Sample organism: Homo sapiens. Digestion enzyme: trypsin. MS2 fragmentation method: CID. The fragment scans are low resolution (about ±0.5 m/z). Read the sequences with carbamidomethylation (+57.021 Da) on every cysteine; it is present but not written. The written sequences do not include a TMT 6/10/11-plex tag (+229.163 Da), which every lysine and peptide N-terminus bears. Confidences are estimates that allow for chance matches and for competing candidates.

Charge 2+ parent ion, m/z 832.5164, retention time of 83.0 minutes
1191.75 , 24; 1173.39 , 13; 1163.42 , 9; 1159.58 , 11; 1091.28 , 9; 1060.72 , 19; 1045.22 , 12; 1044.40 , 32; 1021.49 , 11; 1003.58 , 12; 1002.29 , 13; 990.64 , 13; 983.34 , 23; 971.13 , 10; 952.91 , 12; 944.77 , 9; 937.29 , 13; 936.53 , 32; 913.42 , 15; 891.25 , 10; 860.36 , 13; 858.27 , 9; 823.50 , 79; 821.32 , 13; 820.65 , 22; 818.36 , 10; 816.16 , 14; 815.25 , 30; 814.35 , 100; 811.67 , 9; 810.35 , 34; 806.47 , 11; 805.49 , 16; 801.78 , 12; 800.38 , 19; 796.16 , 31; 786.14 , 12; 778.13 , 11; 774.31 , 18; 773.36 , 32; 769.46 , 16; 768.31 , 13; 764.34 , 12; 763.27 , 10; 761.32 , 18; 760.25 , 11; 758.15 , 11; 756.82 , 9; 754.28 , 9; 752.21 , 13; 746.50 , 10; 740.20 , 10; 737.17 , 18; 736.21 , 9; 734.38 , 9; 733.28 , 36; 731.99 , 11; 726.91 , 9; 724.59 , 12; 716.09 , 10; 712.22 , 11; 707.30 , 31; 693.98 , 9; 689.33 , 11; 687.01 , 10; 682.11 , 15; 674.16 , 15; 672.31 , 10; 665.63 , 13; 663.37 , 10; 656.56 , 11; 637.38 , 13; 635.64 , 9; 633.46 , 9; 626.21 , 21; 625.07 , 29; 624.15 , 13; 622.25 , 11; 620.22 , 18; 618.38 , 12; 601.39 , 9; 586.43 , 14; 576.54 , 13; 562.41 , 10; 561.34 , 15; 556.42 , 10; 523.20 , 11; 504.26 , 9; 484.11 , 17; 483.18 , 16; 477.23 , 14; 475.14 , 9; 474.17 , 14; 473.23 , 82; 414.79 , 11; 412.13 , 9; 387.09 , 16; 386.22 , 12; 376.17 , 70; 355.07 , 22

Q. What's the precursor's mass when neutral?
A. Neutral mass = 2 × (m/z − 1.00728) = 1663.018 Da.

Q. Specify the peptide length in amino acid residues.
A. Number of residues: 11.

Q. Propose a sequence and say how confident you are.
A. LMSIVSALFPK [0.99]

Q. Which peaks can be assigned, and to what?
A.
m/z 376.17: y1+
m/z 473.23: y2+
m/z 561.34: b3+
m/z 620.22: y3+
m/z 674.16: b4+
m/z 733.28: y4+
m/z 734.38: y4+ iso1
m/z 773.36: b5+
m/z 774.31: b5+ iso1
m/z 823.50: p-H2O++
m/z 860.36: b6+
m/z 891.25: y6+
m/z 913.42: b7-H2O+
m/z 990.64: y7+
m/z 1044.40: b8+
m/z 1045.22: b8+ iso1